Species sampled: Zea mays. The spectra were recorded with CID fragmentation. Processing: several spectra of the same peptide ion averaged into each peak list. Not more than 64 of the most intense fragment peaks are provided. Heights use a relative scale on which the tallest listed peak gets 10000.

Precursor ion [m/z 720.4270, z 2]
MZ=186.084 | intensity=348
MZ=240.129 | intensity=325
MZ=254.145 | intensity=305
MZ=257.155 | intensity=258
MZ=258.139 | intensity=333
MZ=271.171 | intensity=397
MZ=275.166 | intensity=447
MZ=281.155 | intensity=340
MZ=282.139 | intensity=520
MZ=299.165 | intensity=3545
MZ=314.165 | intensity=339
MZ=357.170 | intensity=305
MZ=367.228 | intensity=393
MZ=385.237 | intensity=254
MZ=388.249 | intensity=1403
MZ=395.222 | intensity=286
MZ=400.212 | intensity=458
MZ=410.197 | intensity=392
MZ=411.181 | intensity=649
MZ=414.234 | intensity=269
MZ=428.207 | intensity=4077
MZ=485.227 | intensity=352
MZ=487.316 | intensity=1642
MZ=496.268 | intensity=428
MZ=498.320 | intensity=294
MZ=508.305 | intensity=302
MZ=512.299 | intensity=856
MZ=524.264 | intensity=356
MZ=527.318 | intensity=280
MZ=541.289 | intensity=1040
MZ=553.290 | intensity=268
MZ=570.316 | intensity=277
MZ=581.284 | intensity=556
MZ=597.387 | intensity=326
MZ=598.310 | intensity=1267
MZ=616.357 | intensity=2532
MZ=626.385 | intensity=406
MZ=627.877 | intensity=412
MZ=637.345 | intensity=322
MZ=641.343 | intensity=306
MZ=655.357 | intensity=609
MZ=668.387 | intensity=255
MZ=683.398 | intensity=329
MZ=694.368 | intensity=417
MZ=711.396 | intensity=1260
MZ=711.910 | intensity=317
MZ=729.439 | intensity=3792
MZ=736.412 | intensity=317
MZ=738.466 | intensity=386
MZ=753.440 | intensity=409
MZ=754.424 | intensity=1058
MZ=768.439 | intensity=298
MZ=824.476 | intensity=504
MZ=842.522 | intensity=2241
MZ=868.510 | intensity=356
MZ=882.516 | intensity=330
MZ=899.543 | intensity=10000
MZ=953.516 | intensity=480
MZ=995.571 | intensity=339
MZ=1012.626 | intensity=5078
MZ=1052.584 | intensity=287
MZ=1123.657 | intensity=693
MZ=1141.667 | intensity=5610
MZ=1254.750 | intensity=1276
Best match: NAIELGLLEVLQK (confident)
Modifications: none
Formula: C65H114N16O20
Monoisotopic mass: 1438.8395 Da
Protein match: Caffeic acid 3-O-methyltransferase (COMT, Q06509)
Species: Zea mays
Residues whose order the peaks leave open: N1-A2, Q12-K13
Peaks accounted for:
| m/z | ion |
|---|---|
| 275.166 | y2 |
| 388.249 | y3 |
| 487.316 | y4 |
| 616.357 | y5 |
| 729.439 | y6 |
| 842.522 | y7 |
| 899.543 | y8 |
| 1012.626 | y9 |
| 1141.667 | y10 |
| 1254.750 | y11 |
| 627.877 | y11^2 |
| 186.084 | b2 |
| 299.165 | b3 |
| 428.207 | b4 |
| 541.289 | b5 |
| 598.310 | b6 |
| 711.396 | b7 |
| 824.476 | b8 |
| 953.516 | b9 |
| 1052.584 | b10 |
| 257.155 | y2-18 |
| 258.139 | y2-17 |
| 882.516 | y8-17 |
| 1123.657 | y10-18 |
| 281.155 | b3-18 |
| 282.139 | b3-17 |
| 410.197 | b4-18 |
| 411.181 | b4-17 |
| 524.264 | b5-17 |
| 581.284 | b6-17 |
| 694.368 | b7-17 |
| 271.171 | a3 |
| 400.212 | a4 |
| 570.316 | a6 |
| 683.398 | a7 |
| 711.910 | parent-17^2 |
| 314.165 | int AIE |